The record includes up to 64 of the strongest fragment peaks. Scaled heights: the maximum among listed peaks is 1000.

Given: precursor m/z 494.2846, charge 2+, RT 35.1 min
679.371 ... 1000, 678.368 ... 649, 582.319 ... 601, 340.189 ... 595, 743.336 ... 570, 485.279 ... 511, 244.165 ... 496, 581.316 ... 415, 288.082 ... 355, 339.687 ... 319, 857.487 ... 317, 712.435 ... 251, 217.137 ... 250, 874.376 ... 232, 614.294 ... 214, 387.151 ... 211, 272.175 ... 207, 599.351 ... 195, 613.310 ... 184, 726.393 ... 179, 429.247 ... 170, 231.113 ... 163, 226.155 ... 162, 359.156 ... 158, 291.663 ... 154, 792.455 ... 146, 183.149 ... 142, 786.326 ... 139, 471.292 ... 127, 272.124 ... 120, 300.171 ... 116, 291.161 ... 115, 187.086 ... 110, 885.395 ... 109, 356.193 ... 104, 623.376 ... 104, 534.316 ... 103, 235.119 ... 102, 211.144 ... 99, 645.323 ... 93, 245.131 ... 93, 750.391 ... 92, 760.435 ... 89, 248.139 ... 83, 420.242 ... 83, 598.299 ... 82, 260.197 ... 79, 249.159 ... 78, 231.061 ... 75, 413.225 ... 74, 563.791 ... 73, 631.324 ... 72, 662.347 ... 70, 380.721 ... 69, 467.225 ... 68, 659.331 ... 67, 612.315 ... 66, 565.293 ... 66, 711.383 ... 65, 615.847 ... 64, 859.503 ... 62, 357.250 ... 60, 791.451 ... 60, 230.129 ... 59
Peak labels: y2 +PK 244.17; y3 +L 357.25; y4 +N 471.29; y5 +Q 599.35; y6 +L 712.44; y7 +F 859.50; b5 631.32; y2-H2O 226.16; y5-NH3 582.32; y5-NH3^2+ 291.66; b5-H2O 613.31; b5-NH3 614.29; b6-H2O 726.39; a2 248.14; parent-H2O^2+ 485.28; internal LQN 356.19
Assignment: QFLQNLPK
Estimated probability: 0.99
Lower-ranked matches: n/a
Mods: none; Formula: C46H74N12O12; Precursor mass error: -0.3 ppm; Bond coverage: 6 of 7; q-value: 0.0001; From protein: Single-stranded DNA-binding protein (CTHT_0025560, G0S604); Location: 84-91; Precursor neutral mass: 986.555 Da
Likely co-fragmented peptide: LWDDGVIPPAHTR (3+), giving b2 300.17; y3 413.23; y5 581.32; y6 678.37; y7 791.45

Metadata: organism=Thermochaetoides thermophila. Sample details: material: purified mitochondrial complex I. Enzymatic digestion was performed using trypsin. Mass spectrometer: Orbitrap Fusion Lumos. Fragmentation method: HCD.